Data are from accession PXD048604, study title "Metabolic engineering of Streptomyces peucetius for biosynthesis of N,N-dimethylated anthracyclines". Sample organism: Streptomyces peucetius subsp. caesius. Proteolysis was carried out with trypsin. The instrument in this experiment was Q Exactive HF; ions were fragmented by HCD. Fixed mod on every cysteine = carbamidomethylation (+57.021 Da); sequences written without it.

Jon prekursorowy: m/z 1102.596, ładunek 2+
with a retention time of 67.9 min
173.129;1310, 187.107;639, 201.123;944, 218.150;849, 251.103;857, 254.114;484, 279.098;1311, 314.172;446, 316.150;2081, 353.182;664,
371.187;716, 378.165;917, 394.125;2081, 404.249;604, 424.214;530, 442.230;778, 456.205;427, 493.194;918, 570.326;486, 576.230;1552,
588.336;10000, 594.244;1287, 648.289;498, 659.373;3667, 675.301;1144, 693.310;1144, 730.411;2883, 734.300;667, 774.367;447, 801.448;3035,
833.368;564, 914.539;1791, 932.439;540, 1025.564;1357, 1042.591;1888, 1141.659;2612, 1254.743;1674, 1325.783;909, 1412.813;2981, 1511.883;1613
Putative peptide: SLDYDVVSALVQLAAAPSSVAK, 99%
Modified residues: none
Chemical formula: C98H162N24O33
Theoretical neutral mass: 2203.1736 Da
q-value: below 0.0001
Source protein: Adenylosuccinate lyase (purB, A0ABY6I271)
Observed mass: 2203.177 Da
Order not shown by the fragments: S1-L2, Y4-D5, P17-S18, S19-V20, A21-K22
Marked peaks:
- y6, 588.336
- y7, 659.373
- y9, 801.448
- y15, 1412.813
- y8, 730.411
- y12, 1141.659
- b3, 316.150
- int. DYD, 394.125
- y11, 1042.591
- y10, 914.539
- y13, 1254.743
- y16, 1511.883
- b5-H2O, 576.230
- y11-NH3, 1025.564
- int. DY, 279.098
- a2, 173.129
- b5, 594.244
- b6-H2O, 675.301
- b6, 693.310
- b2, 201.123
- int. DYDV, 493.194
- int. YDV, 378.165
- y14, 1325.783
- int. DY-CO, 251.103
- y2, 218.150
- int. PSSVA, 442.230
- int. VS, 187.107
- y4, 404.249
- b9-H2O, 932.439
- y6-H2O, 570.326
- b7-H2O, 774.367
- int. DVV, 314.172